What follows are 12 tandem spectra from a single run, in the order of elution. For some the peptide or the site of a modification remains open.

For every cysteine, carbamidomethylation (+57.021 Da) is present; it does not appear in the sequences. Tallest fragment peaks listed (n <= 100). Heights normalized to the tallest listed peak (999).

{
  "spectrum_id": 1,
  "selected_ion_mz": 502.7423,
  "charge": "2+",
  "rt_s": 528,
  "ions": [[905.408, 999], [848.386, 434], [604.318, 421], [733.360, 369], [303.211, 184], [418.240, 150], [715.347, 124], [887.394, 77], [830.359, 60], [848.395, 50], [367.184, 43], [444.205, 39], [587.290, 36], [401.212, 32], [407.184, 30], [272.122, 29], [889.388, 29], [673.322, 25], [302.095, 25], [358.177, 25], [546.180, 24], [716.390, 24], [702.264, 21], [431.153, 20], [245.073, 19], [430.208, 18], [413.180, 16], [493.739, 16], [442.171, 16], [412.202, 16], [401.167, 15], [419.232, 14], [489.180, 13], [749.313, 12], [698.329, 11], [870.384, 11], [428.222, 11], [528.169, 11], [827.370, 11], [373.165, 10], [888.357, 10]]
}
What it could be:
  VGDEWDKR [0.99]
Mods: none; Formula: C43H65N13O15; Calculated mass: 1003.4723 Da; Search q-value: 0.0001
What each peak is:
y2: 303.21
y3: 418.24
y4: 604.32
y5: 733.36
y5^2: 367.18
y6: 848.39
y7: 905.41
b3: 272.12
b4: 401.17
b6: 702.26
b7: 830.36
y3-NH3: 401.21
y4-NH3: 587.29
y5-H2O: 715.35
y5-H2O^2: 358.18
y7-H2O: 887.39
y7-H2O^2: 444.21
parent-H2O^2: 493.74
int(DE): 245.07
int(GDE): 302.10
int(WDK): 430.21
int(DEW): 431.15
int(DEWD): 546.18

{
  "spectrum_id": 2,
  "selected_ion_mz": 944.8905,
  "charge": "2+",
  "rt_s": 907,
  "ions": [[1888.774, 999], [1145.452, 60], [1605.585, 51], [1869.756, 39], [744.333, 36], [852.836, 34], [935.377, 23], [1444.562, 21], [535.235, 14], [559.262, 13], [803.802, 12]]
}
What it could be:
  ALVCDGQPHCTDGSDEK [0.90]
Mods: only the fixed ones; Formula: C74H117N23O31S2; Calculated mass: 1887.7727 Da; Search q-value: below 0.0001
What each peak is:
y5: 535.24
y10: 1145.45
y14: 1605.59
y15^2: 852.84
b7: 744.33
parent: 1888.77

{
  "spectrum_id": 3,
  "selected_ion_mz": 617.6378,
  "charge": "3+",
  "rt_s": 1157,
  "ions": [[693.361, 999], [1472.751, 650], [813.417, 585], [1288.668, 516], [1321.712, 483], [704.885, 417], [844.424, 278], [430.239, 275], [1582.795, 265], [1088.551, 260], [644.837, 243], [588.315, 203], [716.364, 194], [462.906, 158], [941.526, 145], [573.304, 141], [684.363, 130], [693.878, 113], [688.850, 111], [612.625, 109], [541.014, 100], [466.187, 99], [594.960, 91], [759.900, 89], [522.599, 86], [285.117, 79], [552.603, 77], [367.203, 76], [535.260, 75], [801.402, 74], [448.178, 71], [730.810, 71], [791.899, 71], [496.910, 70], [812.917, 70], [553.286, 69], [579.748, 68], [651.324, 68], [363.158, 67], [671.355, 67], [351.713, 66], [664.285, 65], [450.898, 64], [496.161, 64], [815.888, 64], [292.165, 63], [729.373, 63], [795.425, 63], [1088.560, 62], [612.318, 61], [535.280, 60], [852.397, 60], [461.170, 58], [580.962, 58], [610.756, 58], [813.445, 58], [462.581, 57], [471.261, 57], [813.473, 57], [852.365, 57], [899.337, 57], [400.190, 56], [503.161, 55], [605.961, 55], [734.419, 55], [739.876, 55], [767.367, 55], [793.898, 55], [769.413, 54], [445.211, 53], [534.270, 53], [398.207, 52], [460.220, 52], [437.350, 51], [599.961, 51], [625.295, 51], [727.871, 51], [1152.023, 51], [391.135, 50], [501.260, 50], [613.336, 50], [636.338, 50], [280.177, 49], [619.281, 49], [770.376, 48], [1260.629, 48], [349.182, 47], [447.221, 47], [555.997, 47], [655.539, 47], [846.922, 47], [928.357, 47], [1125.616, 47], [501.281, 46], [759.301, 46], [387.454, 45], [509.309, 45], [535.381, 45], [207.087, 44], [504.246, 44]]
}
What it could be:
  YSQSPSIM(ox)KPQSAPASR [0.99]
Mods: oxidation on M8; Formula: C78H127N23O27S; Calculated mass: 1849.8992 Da; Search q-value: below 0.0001
What each peak is:
y4: 430.24
y5: 501.28
y6: 588.32
y7: 716.36
y8: 813.42
y9: 941.53
y9^2: 471.26
y10: 1088.55
y12: 1288.67
y12^2: 644.84
y13^2: 693.36
y14: 1472.75
y16^2: 844.42
b4: 466.19
y8-H2O: 795.43
y8-H2O^2: 398.21
y13-CH4SO: 1321.71
y13-H2O^2: 684.36
y14-H2O^2: 727.87
y15-H2O: 1582.80
y15-H2O^2: 791.90
b4-H2O: 448.18
int(PSIM(ox)): 445.21
int(PSIM(ox)K): 573.30

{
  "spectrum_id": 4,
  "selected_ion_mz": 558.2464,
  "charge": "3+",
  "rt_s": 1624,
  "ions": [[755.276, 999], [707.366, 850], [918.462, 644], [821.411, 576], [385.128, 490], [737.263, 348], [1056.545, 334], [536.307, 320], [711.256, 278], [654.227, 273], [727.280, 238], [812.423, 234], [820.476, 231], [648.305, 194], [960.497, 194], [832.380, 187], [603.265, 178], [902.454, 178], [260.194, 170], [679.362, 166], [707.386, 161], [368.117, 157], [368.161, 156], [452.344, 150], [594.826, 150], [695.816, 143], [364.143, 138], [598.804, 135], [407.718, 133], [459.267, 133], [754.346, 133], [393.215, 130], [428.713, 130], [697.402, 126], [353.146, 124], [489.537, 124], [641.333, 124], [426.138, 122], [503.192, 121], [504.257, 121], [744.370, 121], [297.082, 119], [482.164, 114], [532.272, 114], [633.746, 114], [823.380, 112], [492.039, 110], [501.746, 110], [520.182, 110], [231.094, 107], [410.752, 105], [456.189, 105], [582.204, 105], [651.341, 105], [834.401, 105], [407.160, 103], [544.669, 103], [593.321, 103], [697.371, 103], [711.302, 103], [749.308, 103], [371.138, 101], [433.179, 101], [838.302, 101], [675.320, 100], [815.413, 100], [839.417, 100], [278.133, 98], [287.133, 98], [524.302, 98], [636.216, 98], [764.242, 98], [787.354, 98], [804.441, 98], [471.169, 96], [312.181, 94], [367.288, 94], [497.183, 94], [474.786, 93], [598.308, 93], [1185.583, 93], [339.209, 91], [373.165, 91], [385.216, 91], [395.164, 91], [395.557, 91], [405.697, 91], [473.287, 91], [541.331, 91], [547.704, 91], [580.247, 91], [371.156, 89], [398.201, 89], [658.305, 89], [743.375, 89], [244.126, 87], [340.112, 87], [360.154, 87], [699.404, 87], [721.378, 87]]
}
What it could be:
  CSHPGDTPNGNFELK [0.99]
Mods: only the fixed ones; Formula: C70H105N21O25S; Calculated mass: 1671.7311 Da; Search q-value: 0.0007
What each peak is:
y2: 260.19
y4: 536.31
y6: 707.37
y7: 821.41
y8: 918.46
b3: 385.13
b6: 654.23
b7: 755.28
y9-NH3^2: 501.75
b6-H2O: 636.22
b7-H2O: 737.26
b10-H2O^2: 503.19
b12-H2O^2: 633.75
a7: 727.28
int(PGDT): 371.16
int(NGNF): 433.18

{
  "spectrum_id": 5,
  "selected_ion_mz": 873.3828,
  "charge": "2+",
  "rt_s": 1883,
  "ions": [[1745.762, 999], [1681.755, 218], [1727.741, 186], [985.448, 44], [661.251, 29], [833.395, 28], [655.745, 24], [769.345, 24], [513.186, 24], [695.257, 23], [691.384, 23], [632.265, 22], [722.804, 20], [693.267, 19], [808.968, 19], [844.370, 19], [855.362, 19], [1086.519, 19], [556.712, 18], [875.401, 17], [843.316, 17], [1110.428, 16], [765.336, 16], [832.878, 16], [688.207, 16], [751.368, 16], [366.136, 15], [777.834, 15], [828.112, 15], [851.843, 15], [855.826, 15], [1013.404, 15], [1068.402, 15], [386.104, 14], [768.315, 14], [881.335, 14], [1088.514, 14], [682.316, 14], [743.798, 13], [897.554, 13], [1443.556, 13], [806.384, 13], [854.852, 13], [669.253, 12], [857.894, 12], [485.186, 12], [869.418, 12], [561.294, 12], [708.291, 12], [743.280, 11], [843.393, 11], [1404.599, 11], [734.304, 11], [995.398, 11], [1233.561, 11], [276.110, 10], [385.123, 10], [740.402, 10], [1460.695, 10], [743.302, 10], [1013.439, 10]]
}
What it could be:
  HSCQFTYADM(ox)AGTIK [0.90]
Mods: oxidation on M10; Formula: C74H112N20O25S2; Calculated mass: 1744.7549 Da; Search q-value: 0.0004
What each peak is:
y7: 751.37
y9: 985.45
y10: 1086.52
y11: 1233.56
b3: 385.12
b4: 513.19
b8: 995.40
b9: 1110.43
b12^2: 693.27
b13^2: 743.80
b6-H2O: 743.30
b11-H2O^2: 655.75
parent: 1745.76

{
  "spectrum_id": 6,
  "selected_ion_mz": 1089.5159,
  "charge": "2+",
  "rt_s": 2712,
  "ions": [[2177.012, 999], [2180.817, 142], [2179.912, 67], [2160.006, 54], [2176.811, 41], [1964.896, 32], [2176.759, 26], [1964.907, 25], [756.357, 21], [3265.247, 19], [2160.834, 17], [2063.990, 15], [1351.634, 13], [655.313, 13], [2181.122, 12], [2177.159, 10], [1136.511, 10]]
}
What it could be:
  NVQQGQTATIECQM(ox)DIGIR [0.90]
Mods: oxidation on M14; Formula: C87H148N28O33S2; Calculated mass: 2177.0205 Da; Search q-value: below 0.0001
What each peak is:
y11: 1351.63
y17: 1964.91
y18: 2063.99
b6: 655.31
b7: 756.36

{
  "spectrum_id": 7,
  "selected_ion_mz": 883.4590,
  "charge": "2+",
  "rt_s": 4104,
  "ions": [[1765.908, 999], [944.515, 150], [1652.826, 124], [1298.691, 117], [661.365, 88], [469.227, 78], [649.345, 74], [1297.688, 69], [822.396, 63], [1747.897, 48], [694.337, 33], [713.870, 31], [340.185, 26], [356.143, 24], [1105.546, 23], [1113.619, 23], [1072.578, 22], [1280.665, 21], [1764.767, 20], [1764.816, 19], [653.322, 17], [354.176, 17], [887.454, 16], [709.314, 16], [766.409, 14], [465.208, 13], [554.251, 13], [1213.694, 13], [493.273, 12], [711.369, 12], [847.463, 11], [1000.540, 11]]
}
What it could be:
  LPEEPQQPSVPFELR [0.99]
Mods: none; Formula: C80H124N20O25; Calculated mass: 1764.9046 Da; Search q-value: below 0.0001
What each peak is:
y5: 661.37
y7: 847.46
y8: 944.52
y9: 1072.58
y11: 1297.69
y11^2: 649.35
y12^2: 713.87
y14: 1652.83
b3: 340.19
b4: 469.23
b6: 694.34
b7: 822.40
b10: 1105.55
y11-NH3: 1280.67
parent: 1765.91
int(PQQ): 354.18
int(PEE): 356.14
int(PEEPQQ): 709.31
Likely co-fragmented peptide: TTDHVVILGEDLGQLR (2+), giving b5 554.25, b6 653.32, b7 766.41, y8 887.45, y9 1000.54, y10 1113.62

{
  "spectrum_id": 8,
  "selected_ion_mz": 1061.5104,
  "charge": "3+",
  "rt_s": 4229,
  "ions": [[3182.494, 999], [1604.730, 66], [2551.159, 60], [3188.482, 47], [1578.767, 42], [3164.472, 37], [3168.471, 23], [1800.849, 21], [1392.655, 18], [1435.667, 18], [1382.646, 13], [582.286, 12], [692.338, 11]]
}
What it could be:
  VLGFTNPPTHCGTPVPDVSMDQIHSSFNK [0.60]
What each peak is:
y5: 582.29
y12: 1392.66
y14: 1604.73
y16: 1800.85
y23: 2551.16
b13: 1382.65
b15: 1578.77
parent: 3182.49

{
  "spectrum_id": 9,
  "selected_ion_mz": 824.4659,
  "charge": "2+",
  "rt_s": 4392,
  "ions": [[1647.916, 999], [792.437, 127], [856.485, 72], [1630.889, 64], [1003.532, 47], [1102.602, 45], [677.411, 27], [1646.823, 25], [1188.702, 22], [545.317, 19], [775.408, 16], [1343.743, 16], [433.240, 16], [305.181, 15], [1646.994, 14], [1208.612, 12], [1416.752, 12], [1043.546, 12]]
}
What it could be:
  RFIFIDPNVLQSAK [0.90]
Mods: none; Formula: C77H122N20O20; Calculated mass: 1646.9144 Da; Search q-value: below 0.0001
What each peak is:
y3: 305.18
y4: 433.24
y8: 856.49
b5: 677.41
b6: 792.44
b8: 1003.53
b9: 1102.60
b11: 1343.74
b6-NH3: 775.41
parent: 1647.92

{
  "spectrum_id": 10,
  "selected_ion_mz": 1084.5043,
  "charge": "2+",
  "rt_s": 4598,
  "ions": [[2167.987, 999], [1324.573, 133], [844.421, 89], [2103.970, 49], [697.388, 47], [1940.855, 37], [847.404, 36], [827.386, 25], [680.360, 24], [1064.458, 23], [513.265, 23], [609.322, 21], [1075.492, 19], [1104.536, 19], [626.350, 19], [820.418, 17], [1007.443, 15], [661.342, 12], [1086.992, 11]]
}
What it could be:
  NIGDLLAM(ox)PYGCGEQNMLR [0.99]
Mods: oxidation on M8; Formula: C90H146N26O30S3; Calculated mass: 2166.9860 Da; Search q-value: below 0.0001
What each peak is:
y5: 661.34
y7: 847.40
y8: 1007.44
y9: 1064.46
y11: 1324.57
y17: 1940.86
b5: 513.27
b6: 626.35
b7: 697.39
b8: 844.42
b10: 1104.54
b6-NH3: 609.32
b7-NH3: 680.36
b8-NH3: 827.39
parent-H2O^2: 1075.49
parent: 2167.99

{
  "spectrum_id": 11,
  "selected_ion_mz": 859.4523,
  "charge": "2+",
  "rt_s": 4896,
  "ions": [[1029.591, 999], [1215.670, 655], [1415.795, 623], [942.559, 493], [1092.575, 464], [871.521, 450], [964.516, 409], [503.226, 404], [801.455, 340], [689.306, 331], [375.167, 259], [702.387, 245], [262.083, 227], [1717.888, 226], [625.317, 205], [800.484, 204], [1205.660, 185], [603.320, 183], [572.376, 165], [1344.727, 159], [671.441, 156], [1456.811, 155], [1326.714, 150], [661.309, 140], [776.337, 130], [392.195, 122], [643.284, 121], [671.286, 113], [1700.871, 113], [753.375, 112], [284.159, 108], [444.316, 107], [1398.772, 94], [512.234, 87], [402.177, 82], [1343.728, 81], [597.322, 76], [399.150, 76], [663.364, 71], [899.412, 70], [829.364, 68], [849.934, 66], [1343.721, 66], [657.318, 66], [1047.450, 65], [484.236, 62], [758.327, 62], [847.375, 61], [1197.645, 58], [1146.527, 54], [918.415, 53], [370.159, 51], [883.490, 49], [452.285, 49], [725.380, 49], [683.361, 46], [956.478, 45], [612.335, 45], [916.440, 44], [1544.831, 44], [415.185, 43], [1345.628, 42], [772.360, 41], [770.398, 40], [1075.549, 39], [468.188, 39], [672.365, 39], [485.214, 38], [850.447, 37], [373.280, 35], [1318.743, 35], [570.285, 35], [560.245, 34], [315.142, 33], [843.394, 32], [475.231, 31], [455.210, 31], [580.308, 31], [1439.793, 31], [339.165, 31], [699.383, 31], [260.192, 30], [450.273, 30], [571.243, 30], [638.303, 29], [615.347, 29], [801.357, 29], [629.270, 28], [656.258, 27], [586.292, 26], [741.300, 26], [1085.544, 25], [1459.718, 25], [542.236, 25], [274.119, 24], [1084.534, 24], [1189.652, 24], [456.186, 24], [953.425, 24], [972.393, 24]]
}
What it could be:
  TCLQWSAAEVQALIK [0.99]
Mods: only the fixed ones; Formula: C76H124N20O23S; Calculated mass: 1716.8869 Da; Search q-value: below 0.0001
What each peak is:
y3: 373.28
y4: 444.32
y5: 572.38
y6: 671.44
y7: 800.48
y8: 871.52
y9: 942.56
y10: 1029.59
y11: 1215.67
y12: 1343.73
y12^2: 672.37
y13: 1456.81
b2: 262.08
b3: 375.17
b4: 503.23
b5: 689.31
b6: 776.34
b7: 847.38
b8: 918.42
b9: 1047.45
b10: 1146.53
b12: 1345.63
y12-NH3: 1326.71
y12-H2O^2: 663.36
y13-NH3: 1439.79
b4-H2O: 485.21
b6-H2O: 758.33
b7-H2O: 829.36
a4: 475.23
a5: 661.31
parent-H2O^2: 850.45
parent: 1717.89
int(CL): 274.12
int(QW): 315.14
int(CLQ): 402.18
Likely co-fragmented peptide: GDEPLLQYVVNNSLR (2+), giving b4 399.15, b5 512.23, y5 603.32, b6 625.32, y6 702.39, b7 753.38, y7 801.46, b8 916.44, y8 964.52, y9 1092.58, y10 1205.66, y11 1318.74, y12 1415.80, y13 1544.83

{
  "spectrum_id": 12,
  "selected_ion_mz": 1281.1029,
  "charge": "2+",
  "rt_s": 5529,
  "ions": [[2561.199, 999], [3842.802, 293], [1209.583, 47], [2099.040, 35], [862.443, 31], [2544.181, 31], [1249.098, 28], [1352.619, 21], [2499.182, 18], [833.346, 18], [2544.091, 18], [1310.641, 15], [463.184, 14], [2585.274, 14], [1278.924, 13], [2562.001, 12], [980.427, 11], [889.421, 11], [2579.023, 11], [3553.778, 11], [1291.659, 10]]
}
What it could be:
  M(ox)SLDPCLFSLATPSYPQDFSLR [0.90]
Mods: oxidation on M1; Formula: C114H173N27O36S2; Calculated mass: 2560.1978 Da; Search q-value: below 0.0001
What each peak is:
y7: 862.44
y10: 1209.58
y11: 1310.64
y18: 2099.04
b4: 463.18
b7: 833.35
b8: 980.43
b12: 1352.62
parent: 2561.20

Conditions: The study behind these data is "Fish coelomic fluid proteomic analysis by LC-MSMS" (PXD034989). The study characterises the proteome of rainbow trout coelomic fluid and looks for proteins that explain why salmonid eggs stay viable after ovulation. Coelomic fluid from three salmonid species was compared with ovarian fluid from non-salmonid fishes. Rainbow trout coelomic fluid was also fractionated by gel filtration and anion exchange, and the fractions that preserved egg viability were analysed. The protein sample was treated with trypsin for digestion. Spectra from timsTOF Pro.